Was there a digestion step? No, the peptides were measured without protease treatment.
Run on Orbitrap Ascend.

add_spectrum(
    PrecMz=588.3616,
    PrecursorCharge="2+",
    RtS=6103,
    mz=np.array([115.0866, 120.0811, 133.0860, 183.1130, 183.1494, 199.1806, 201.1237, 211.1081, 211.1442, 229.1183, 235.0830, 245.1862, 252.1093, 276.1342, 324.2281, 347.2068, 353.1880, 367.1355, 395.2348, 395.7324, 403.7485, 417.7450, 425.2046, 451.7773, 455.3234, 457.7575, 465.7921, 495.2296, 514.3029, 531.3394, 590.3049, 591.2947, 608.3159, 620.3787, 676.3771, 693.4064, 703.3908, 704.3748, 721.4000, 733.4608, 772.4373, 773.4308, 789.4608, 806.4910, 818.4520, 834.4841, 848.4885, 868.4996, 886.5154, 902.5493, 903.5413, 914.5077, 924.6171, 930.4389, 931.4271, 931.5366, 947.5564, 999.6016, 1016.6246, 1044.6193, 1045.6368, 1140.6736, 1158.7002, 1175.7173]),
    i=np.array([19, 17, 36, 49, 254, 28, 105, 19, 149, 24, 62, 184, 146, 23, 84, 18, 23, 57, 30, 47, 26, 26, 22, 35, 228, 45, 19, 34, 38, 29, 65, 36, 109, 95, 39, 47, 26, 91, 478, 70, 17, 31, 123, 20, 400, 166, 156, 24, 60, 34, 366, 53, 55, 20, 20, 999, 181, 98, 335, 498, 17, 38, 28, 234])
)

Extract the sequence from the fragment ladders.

The precursor sits at m/z 588.3616 with charge 2+, so the neutral mass is 1174.709 Da.

Reading the y ions from the C-terminus, with water plus a proton (19.018) as the start:
y2 245.1862: +226.1684 = possibly L/I + L/I
y4 455.3234: +210.1372 = possibly L/I + P (order not shown)
y(n) 924.6171: +469.2937 = a gap of unknown composition
From the end of the y ladder to the whole peptide (MH+): 251.10 = possibly H + N (order not shown)

b ions read from the N-terminal end; the starting point is a proton (1.007):
b2 252.1093: +251.1020 = possibly H + N (order not shown)
b3 367.1355: +115.0262 = D
b4 495.2296: +128.0941 = K
b5 608.3159: +113.0863 = L/I
b6 721.4000: +113.0841 = L/I
b7 818.4520: +97.0520 = P
b8 931.5366: +113.0846 = L/I
b9 1044.6193: +113.0827 = L/I
Subtracting water and the last b ion from MH+: 113.09 = L/I

These steps get as far as (251.1020 Da)DKLLPLLL, leaving the gaps open. L stands for leucine or isoleucine, which have the same mass.

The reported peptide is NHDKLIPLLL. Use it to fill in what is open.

251.1020: NH, 251.102 by calculation
The peptide's calculated mass is 1174.707 Da.

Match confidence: very high, 99%
Peak labels:
245.1862,y2
455.3234,y4
924.6171,y8
531.3394,y9^2
252.1093,b2
367.1355,b3
495.2296,b4
608.3159,b5
721.4000,b6
818.4520,b7
931.5366,b8
1044.6193,b9
235.0830,b2-17
590.3049,b5-18
591.2947,b5-17
703.3908,b6-18
704.3748,b6-17
914.5077,b8-17
457.7575,b8-17^2
514.3029,b9-17^2
693.4064,a6
903.5413,a8
1016.6246,a9
1175.7173,prec
183.1494,int(IP-28)
211.1442,int(IP)
324.2281,int(LIP)